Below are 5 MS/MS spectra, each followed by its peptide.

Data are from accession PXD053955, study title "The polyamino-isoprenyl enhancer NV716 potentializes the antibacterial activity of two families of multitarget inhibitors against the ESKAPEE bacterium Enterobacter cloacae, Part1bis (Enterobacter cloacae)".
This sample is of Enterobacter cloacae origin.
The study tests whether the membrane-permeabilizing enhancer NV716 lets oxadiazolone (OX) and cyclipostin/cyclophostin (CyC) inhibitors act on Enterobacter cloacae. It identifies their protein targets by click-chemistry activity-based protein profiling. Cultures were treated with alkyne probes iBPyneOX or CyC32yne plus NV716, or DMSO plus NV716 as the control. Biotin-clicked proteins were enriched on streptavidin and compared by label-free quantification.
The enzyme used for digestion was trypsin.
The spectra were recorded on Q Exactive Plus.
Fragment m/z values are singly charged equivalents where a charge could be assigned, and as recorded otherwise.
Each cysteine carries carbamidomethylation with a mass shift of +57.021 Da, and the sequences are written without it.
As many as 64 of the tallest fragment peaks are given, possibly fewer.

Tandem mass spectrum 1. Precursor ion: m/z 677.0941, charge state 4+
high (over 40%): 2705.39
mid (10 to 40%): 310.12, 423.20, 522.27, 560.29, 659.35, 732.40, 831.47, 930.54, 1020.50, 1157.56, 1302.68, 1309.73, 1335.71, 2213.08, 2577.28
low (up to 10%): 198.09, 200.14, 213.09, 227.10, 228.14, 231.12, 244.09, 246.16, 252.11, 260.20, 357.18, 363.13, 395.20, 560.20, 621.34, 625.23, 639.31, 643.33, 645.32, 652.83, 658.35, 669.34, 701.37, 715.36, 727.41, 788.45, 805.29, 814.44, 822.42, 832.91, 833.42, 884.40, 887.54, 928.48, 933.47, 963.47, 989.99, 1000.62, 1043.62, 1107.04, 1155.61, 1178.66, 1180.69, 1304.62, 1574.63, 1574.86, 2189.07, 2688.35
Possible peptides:
1) KHNLPHNSLNFVFHGGSGSSAQEIK - 98%
Molecular formula: C119H181N37O36
Ions assigned: 252.11 int HGG, 260.20 y2, 643.33 b11-NH3^2, 658.35 y6-NH3, 701.37 b12^2, 727.41 b6, 832.91 y16^2, 928.48 b8, 963.47 y10, 989.99 y19^2, 1020.50 y11, 1107.04 y21^2, 1155.61 b10, 1157.56 y12, 1302.68 b11, 1304.62 y13, 2189.07 b21, 2213.08 y21, 2577.28 y24

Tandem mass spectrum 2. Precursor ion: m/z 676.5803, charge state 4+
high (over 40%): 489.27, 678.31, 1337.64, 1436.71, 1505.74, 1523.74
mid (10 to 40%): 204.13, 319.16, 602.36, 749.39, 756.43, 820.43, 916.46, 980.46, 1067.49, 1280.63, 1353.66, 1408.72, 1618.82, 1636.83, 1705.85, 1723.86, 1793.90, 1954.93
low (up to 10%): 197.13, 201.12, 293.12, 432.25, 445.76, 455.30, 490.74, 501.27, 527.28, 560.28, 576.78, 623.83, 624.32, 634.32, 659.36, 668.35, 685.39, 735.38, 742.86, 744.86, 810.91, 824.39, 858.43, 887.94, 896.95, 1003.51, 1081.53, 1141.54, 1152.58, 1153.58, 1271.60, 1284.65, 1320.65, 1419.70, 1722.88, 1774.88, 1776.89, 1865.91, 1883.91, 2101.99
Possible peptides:
1) KGVVACSAGNHAQGVSLSCAM[Oxidation]LGIDGK - 99%
Molecular formula: C110H187N35O38S3
Ions assigned: 201.12 int SL, 204.13 y2, 319.16 y3, 432.25 y4, 455.30 b5, 489.27 y5, 490.74 y9^2, 576.78 b12^2, 602.36 y6, 685.39 y7-CH4SO, 749.39 y7, 756.43 y8-CH4SO, 820.43 y8, 916.46 y9-CH4SO, 980.46 y9, 1067.49 y10, 1081.53 b11, 1152.58 b12, 1153.58 b12 iso1, 1280.63 b13, 1337.64 b14, 1408.72 a15, 1419.70 b15-NH3, 1436.71 b15, 1505.74 b16-H2O, 1523.74 b16, 1618.82 b17-H2O, 1636.83 b17, 1705.85 b18-H2O, 1723.86 b18, 1883.91 b19, 1954.93 b20, 2101.99 b21

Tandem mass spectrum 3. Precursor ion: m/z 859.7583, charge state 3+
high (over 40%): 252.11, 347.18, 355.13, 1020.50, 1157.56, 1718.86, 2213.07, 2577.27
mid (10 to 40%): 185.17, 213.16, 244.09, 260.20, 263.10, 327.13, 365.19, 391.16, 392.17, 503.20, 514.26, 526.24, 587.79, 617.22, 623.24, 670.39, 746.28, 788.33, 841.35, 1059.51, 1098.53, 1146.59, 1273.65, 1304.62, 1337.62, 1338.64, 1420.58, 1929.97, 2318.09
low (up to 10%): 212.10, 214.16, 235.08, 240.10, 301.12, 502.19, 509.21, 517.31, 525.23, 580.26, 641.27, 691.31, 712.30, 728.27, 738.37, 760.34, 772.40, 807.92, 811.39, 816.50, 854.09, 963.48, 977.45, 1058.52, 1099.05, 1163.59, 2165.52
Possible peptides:
1) HNLPHNSLNFVFHGGSGSSAQEIK - 90%
Molecular formula: C113H169N35O35
Ions assigned: 235.08 b2-NH3, 252.11 b2, 260.20 y2, 347.18 b3-H2O, 365.19 b3, 514.26 b9^2, 587.79 b10^2, 738.37 y21^3, 854.09 precursor-NH3^3, 963.48 y10, 1020.50 y11, 1058.52 y20^2, 1098.53 y21-NH3^2, 1157.56 y12, 1163.59 y22^2, 1273.65 b11, 1304.62 y13, 2213.07 y21, 2318.09 b22, 2577.27 precursor

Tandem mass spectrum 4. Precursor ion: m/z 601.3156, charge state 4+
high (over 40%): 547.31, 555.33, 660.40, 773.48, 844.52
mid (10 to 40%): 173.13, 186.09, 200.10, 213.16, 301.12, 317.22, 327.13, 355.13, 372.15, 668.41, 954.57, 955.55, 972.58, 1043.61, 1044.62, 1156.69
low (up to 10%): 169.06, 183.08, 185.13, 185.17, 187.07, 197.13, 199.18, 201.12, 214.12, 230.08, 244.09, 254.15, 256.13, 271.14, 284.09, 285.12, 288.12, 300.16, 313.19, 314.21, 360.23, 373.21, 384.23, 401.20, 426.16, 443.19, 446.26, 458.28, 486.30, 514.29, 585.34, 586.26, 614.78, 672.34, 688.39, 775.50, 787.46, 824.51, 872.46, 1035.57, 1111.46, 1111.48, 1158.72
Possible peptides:
1) ANDAAGDGTTTATVLAQAIITEGLK - 99%
Molecular formula: C101H172N28O39
Ions assigned: 169.06 b2-NH3, 173.13 int TV-CO, 185.13 int LA, 185.17 int VL-CO, 186.09 b2, 187.07 int DA, 200.10 int AQ, 201.12 int TV, 213.16 int VL, 230.08 int ND, 244.09 int AGD, 271.14 int AQA, 284.09 b3-NH3, 288.12 int TEG, 300.16 int EGL, 301.12 b3, 313.19 int LAQ, 314.21 int TVL, 317.22 y3, 355.13 b4-NH3, 372.15 b4, 373.21 int TATV, 384.23 int LAQA, 401.20 int ITEG, 426.16 b5-NH3, 443.19 b5, 446.26 y4, 547.31 y5, 660.40 y6, 773.48 y7, 844.52 y8, 954.57 y9-H2O, 955.55 y9-NH3, 972.58 y9, 1043.61 y10, 1156.69 y11

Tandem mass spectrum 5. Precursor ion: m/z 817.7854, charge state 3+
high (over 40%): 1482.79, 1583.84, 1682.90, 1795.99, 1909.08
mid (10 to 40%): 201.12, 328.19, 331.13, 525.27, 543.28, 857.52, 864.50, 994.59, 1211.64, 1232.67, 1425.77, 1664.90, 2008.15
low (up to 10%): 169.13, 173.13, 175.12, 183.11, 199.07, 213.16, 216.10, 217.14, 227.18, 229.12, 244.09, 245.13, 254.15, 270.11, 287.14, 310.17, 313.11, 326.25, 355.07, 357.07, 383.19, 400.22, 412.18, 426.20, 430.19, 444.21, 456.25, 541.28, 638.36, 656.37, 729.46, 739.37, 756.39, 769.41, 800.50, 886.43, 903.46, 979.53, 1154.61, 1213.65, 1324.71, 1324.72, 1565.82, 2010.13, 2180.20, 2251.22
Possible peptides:
1) LSAGDVLLVTGTLGCHGATILNLR - 99%
Molecular formula: C106H183N31O33S
Ions assigned: 173.13 a2, 175.12 y1, 183.11 b2-H2O, 201.12 b2, 213.16 int VL, 216.10 int SAG, 227.18 int LL, 244.09 int AGD, 254.15 b3-H2O, 326.25 int VLL, 328.19 int DVL, 331.13 int SAGD, 426.20 b5-H2O, 444.21 b5, 525.27 b6-H2O, 543.28 b6, 638.36 b7-H2O, 729.46 y6, 800.50 y7, 857.52 y8, 903.46 b19-H2O^2, 994.59 y9, 1154.61 y10, 1211.64 y11, 1324.71 y12, 1425.77 y13, 1482.79 y14, 1565.82 y15-H2O, 1583.84 y15, 1664.90 y16-H2O, 1682.90 y16, 1795.99 y17, 1909.08 y18, 2008.15 y19, 2180.20 y21, 2251.22 y22